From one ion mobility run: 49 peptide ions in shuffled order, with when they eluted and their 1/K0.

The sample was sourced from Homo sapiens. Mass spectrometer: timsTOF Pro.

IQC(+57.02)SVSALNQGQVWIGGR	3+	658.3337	63.4	0.914
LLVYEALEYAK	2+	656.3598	72.6	0.982
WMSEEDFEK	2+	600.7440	46.9	0.905
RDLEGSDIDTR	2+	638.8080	23.7	0.942
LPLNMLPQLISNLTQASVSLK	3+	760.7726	111.0	0.997
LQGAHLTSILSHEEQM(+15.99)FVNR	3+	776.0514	62.9	0.945
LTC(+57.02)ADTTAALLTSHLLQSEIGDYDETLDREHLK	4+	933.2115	88.8	1.092
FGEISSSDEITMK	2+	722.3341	51.4	0.997
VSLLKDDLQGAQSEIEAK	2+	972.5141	56.5	1.192
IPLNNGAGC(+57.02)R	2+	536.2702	23.4	0.845
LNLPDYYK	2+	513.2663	51.3	0.846
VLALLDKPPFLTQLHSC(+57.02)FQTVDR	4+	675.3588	84.5	0.937
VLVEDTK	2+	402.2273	20.7	0.761
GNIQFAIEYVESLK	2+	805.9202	89.6	1.062
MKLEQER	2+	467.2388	11.3	0.810
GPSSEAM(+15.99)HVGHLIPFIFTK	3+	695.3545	68.3	0.971
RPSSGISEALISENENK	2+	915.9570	39.1	1.102
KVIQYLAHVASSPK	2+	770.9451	36.6	1.112
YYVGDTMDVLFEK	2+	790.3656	78.7	1.071
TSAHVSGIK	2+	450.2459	3.4	0.797
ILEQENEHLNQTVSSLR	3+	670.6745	49.2	0.877
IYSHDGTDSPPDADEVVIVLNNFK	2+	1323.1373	85.1	1.334
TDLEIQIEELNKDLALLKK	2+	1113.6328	86.6	1.325
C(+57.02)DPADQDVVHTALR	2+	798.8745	39.9	1.058
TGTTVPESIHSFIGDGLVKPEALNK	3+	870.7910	70.2	1.052
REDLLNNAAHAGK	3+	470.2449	23.0	0.812
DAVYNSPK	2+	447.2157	18.8	0.812
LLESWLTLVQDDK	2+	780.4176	88.8	1.068
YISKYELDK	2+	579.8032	27.6	0.906
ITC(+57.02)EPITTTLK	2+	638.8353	44.2	0.955
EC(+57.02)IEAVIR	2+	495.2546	41.8	0.845
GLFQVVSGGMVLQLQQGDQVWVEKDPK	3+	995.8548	93.6	1.204
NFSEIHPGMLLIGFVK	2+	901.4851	86.8	1.149
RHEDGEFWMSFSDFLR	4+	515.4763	87.9	0.822
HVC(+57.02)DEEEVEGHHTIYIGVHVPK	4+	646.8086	41.9	0.922
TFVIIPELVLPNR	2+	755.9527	96.2	1.025
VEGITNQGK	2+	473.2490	16.0	0.812
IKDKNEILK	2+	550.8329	13.3	0.889
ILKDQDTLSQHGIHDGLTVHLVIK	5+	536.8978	54.3	0.862
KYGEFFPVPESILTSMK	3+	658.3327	86.4	0.847
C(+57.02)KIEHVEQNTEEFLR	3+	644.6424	40.4	0.905
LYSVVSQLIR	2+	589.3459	68.4	0.918
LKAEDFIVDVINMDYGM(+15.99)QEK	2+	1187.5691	92.2	1.272
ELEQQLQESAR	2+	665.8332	34.9	0.938
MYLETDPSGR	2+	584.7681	36.8	0.902
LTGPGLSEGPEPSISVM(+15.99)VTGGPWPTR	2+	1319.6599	79.0	1.321
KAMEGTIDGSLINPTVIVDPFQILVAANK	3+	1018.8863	107.0	1.062
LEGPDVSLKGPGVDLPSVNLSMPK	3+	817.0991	80.7	0.977
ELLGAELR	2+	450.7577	42.1	0.821